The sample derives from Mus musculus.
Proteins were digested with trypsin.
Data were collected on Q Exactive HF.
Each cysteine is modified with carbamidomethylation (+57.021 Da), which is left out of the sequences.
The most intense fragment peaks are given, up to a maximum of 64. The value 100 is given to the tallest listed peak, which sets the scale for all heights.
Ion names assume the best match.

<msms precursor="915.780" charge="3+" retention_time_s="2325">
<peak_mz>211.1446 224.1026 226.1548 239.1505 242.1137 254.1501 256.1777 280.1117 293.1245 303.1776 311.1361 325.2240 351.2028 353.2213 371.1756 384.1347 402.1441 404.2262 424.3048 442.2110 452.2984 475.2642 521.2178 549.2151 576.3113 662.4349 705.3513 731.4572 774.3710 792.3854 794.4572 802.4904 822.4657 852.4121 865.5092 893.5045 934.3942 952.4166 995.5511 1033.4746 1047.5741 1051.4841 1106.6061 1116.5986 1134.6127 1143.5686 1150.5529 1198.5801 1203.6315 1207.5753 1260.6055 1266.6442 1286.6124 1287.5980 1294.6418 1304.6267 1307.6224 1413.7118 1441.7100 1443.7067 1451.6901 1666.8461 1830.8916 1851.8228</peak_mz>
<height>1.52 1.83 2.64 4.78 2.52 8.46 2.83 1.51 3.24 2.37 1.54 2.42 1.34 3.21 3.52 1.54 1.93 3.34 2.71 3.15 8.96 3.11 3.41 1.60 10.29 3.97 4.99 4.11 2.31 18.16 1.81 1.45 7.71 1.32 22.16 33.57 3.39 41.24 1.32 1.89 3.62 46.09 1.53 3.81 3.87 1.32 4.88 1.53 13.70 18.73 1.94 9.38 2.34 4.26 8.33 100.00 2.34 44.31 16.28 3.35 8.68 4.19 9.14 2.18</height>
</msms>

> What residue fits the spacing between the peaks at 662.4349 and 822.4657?
The gap equals 160.0308 and corresponds to cysteine (C) with carbamidomethylation, which has a residue mass of 160.0306.

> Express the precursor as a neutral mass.
The calculation (m/z − 1.00728) × 3 returns 2744.318 Da.

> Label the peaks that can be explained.
303.1776 y3 +GAR | 404.2262 y4 +T | 475.2642 y5 +A | 576.3113 y6 +T | 705.3513 y7 +E | 792.3854 y8 +S | 952.4166 y9 +C | 1051.4841 y10 +V | 1150.5529 y11 +V | 1207.5753 y12 +G | 1304.6267 y13 +P | 1451.6901 y14 +F | 256.1777 b2 +VR | 452.2984 b4 +PV | 662.4349 b6 +PL | 822.4657 b7 +C | 893.5045 b8 +A | 1047.5741 b10 +PG | 1134.6127 b11 +S | 1294.6418 b12 +C | 1441.7100 b13 +F | 774.3710 y8-H2O | 1033.4746 y10-H2O | 1286.6124 y13-H2O | 1287.5980 y13-NH3 | 239.1505 b2-NH3 | 1116.5986 b11-H2O | 424.3048 a4 | 865.5092 a8 | 1266.6442 a12 | 1413.7118 a13 | 211.1446 internal PL | 224.1026 internal PGS-H2O | 242.1137 internal PGS | 254.1501 internal PGV | 353.2213 internal PGVV | 371.1756 internal PLC | 402.1441 internal PGSC | 442.2110 internal PLCA | 549.2151 internal PGSCF

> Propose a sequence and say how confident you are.
VRPVPLCAPGSCFPGVVCSETATGAR
ID confidence: 99%

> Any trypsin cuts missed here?
Missed cleavages: none.